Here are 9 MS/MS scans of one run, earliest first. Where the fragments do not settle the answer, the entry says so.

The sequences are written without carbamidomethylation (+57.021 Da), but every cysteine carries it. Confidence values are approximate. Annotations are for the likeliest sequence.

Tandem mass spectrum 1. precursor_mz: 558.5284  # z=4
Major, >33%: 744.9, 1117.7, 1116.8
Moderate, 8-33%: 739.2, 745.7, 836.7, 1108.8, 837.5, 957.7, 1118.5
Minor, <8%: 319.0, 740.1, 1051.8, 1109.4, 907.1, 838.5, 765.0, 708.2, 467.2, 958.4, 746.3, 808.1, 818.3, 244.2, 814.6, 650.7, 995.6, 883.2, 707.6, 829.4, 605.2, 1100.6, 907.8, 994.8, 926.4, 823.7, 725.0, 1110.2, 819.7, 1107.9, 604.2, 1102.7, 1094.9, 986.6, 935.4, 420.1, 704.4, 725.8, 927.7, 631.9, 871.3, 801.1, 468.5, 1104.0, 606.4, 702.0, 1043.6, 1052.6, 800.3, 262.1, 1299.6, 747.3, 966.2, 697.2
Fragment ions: -
Shortlist: no reliable match

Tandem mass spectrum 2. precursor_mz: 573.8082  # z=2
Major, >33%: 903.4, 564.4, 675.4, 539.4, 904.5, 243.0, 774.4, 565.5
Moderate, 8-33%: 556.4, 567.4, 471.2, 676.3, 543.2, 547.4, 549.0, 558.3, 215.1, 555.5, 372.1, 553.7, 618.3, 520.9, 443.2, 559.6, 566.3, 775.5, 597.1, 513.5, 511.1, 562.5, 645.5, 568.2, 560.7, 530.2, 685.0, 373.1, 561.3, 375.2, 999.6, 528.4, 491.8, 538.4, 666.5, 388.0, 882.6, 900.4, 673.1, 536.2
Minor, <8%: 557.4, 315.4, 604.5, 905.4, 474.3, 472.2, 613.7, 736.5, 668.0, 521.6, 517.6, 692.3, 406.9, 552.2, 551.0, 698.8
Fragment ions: -
Shortlist: no peptide assigned

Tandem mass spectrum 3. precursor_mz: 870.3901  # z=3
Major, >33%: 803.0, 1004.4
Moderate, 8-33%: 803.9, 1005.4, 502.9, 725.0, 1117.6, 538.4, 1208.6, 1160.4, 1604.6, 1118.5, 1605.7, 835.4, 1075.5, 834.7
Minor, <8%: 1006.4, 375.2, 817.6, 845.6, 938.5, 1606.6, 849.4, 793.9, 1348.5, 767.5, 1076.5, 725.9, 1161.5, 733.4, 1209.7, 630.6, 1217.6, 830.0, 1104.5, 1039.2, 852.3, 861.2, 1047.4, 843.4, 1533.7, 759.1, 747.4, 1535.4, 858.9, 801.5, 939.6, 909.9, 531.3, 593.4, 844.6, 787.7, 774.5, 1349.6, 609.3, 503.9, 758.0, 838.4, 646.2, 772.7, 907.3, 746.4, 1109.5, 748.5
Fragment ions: -
Shortlist: no confident match

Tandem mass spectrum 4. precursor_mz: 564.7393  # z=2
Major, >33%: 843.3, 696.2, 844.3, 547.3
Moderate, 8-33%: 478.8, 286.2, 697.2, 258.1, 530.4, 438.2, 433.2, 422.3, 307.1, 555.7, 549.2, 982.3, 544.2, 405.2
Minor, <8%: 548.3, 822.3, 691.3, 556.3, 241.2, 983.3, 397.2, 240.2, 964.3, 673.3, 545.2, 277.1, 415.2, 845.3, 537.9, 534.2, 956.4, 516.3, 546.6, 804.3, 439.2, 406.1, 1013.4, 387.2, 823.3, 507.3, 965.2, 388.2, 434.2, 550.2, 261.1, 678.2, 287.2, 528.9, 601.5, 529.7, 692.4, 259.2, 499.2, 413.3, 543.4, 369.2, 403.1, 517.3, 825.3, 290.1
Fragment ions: -
Shortlist: unassigned

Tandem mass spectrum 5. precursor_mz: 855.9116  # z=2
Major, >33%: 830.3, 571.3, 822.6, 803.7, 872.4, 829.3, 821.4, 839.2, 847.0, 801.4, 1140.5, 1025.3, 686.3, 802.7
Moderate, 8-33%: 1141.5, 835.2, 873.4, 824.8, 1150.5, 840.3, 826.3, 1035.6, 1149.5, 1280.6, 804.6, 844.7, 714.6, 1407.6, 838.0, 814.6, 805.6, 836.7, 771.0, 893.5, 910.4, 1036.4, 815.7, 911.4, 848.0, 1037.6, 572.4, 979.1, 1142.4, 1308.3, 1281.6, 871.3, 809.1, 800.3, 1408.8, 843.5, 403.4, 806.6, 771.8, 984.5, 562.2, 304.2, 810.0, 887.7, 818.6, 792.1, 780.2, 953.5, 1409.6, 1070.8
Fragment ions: -
Shortlist: unknown

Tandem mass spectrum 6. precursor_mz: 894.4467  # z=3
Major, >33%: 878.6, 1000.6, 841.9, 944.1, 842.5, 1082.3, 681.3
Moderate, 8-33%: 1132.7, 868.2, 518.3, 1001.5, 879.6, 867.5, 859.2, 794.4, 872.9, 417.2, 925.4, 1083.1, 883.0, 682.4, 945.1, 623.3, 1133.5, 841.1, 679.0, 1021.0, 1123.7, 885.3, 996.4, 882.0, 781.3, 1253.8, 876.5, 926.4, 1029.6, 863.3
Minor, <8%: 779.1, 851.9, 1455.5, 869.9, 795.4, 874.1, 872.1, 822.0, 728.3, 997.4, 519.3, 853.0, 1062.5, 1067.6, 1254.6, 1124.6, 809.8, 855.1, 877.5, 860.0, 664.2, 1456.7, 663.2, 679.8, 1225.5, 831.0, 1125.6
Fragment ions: -
Shortlist: no confident match

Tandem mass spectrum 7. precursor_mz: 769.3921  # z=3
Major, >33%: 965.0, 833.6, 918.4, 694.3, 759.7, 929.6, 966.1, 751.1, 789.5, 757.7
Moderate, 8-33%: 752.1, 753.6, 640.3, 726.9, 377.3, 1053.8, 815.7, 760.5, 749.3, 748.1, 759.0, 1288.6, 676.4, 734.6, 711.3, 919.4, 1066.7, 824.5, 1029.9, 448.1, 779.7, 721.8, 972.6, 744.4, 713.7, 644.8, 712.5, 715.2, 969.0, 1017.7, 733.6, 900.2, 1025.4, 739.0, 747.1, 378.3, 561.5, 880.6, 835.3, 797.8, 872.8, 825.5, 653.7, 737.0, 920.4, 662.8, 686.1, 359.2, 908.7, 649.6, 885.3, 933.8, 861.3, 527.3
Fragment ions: -
Shortlist: not identified

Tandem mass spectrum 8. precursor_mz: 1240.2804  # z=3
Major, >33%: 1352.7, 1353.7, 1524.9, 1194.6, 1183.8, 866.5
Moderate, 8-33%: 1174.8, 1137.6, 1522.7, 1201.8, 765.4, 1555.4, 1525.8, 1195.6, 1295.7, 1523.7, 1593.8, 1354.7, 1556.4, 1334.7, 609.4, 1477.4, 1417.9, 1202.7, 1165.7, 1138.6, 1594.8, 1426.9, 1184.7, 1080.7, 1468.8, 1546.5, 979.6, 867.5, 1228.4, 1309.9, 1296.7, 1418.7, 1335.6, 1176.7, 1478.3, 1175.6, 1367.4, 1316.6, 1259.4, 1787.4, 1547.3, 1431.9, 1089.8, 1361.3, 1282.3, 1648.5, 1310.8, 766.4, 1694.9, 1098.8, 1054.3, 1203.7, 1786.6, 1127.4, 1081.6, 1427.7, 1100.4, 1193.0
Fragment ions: -
Shortlist: no reliable match

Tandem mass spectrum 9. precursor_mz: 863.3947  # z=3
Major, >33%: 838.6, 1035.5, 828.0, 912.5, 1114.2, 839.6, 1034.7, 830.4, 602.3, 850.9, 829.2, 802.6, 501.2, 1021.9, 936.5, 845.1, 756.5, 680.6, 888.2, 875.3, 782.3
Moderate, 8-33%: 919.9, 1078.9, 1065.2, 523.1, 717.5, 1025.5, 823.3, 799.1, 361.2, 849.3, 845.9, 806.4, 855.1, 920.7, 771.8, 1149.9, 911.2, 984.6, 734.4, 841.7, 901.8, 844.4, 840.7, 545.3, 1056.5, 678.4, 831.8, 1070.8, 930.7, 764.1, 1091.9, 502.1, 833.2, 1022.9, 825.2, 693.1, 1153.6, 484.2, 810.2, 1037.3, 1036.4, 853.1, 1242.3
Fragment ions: -
Shortlist: unassigned

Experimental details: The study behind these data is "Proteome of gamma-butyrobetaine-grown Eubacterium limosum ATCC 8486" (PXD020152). Biological source: Eubacterium limosum. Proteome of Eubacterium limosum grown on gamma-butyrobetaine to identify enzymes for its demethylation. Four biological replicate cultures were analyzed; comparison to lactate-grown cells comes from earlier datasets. Conditions of this sample: strain: ATCC 8486; genome: CP019962.1; material: cells; treatment: gamma-butyrobetaine as growth substrate; dose: 50 mM; medium: defined anaerobic low salt medium. Digestion was done with trypsin. Instrument used: Orbitrap Fusion. Fragments were measured at unit resolution, so match them within 0.5 m/z.